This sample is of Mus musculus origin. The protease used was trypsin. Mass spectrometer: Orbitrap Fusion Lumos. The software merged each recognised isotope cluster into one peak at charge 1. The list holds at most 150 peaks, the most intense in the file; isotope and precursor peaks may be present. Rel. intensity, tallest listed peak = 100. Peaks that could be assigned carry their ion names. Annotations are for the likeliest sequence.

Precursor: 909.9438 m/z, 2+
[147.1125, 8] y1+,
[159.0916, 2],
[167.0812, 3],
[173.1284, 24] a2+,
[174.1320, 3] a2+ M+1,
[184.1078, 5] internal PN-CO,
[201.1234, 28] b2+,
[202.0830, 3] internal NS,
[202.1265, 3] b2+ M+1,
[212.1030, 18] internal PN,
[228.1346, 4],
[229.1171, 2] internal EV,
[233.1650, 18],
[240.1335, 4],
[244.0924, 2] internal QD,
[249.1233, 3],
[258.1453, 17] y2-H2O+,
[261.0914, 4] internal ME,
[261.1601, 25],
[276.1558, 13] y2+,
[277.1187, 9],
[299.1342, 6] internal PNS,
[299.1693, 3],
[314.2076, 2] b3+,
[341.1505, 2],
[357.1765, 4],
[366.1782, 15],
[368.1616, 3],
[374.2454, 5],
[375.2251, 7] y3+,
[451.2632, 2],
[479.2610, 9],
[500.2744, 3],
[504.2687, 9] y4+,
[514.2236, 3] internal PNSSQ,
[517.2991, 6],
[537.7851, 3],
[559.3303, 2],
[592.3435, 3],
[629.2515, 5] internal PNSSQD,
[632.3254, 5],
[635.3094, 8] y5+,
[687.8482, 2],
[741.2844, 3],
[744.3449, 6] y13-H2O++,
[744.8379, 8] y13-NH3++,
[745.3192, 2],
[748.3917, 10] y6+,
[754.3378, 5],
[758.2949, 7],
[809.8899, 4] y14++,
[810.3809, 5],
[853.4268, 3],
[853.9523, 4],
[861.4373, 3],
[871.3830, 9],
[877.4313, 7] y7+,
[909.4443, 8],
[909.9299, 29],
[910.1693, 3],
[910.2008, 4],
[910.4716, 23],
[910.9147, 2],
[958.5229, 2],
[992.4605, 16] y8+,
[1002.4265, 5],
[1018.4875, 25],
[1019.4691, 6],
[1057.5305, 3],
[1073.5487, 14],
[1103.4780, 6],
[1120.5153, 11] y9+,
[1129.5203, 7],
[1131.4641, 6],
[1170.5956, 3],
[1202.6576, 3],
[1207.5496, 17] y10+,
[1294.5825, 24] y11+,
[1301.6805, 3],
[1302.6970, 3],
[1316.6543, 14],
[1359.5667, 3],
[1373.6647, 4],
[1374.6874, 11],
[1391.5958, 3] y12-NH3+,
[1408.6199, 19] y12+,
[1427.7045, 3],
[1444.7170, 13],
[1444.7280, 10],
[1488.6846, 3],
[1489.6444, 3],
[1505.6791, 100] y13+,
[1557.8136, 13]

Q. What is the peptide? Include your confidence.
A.
1) SLLPNSSQDELMEVEK - 0.99

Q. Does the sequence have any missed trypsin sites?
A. No missed cleavages.